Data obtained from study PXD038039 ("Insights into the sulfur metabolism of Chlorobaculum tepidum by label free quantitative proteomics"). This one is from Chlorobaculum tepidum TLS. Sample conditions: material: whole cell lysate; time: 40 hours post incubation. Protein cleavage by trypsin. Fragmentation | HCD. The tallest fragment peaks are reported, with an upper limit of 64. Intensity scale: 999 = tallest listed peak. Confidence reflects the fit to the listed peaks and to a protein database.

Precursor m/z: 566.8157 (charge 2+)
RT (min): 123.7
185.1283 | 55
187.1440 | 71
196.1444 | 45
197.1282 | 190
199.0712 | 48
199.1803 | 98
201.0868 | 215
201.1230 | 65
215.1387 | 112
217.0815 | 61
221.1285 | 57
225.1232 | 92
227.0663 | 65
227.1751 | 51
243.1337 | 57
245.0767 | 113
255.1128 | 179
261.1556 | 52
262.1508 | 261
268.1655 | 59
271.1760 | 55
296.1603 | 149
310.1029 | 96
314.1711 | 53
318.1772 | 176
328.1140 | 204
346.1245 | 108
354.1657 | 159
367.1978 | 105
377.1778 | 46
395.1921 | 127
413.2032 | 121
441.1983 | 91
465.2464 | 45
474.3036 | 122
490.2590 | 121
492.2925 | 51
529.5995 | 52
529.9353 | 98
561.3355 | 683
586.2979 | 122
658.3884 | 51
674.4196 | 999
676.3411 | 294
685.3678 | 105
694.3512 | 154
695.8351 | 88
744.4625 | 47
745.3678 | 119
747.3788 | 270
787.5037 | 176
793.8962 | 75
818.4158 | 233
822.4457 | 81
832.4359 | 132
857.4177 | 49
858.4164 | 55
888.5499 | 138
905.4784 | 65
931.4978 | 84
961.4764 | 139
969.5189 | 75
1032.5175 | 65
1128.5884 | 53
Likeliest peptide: EDTIISSVLR
ID confidence: 99%
Monoisotopic mass: 1131.6136 Da | Backbone bonds with an ion: 5 of 9 | From protein: Ribonuclease G (cafA, Q8KAA6) | Residues: 270-279 | Organism: Chlorobaculum tepidum
Fragment ions:
ion	m/z
y4	474.3036
y5	561.3355
y6	674.4196
y7	787.5037
y8	888.5499
b2	245.0767
b3	346.1245
y2-NH3	271.1760
b2-H2O	227.0663
b3-H2O	328.1140
b4-H2O	441.1983
a2	217.0815
Further peaks fit a co-eluting peptide: EALAAWLDSR/2 at m/z 566.29, with b2 201.0868, y2 262.1508, b3 314.1711, y3 377.1778, y4 490.2590, y5 676.3411, y6 747.3788, y7 818.4158, y8 931.4978